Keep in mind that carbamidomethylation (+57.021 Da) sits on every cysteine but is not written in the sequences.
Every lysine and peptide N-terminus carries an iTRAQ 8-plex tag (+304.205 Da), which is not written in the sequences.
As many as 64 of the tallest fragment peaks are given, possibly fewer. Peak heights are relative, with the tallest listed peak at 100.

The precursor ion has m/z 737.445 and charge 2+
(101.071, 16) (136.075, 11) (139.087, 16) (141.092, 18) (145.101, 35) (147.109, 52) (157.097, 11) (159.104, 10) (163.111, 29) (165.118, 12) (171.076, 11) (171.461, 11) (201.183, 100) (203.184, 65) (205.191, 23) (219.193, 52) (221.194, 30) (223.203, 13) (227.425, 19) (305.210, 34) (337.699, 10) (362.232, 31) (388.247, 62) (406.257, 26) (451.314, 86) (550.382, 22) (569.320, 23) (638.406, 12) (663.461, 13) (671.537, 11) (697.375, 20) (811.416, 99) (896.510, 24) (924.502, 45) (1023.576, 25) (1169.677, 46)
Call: TYQNLVK
Confidence: 0.99
Monoisotopic mass: 1472.8812 Da
Share of listed intensity explained: 40%
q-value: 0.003
Protein match: Pleckstrin homology domain interacting protein (PHIP, A0A452DZN6)
Order taken from the database: none
Annotated peaks: 451.314 y1; 550.382 y2; 663.461 y3; 406.257 b1; 569.320 b2; 697.375 b3; 811.416 b4; 924.502 b5; 1023.576 b6; 896.510 a5; 101.071 imm Q; 136.075 imm Y; 305.210 intact tag

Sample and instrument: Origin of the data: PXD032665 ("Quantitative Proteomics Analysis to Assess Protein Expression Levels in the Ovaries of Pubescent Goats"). Derived from Capra hircus. Digestion enzyme: trypsin. Mass spectrometer: Q Exactive HF.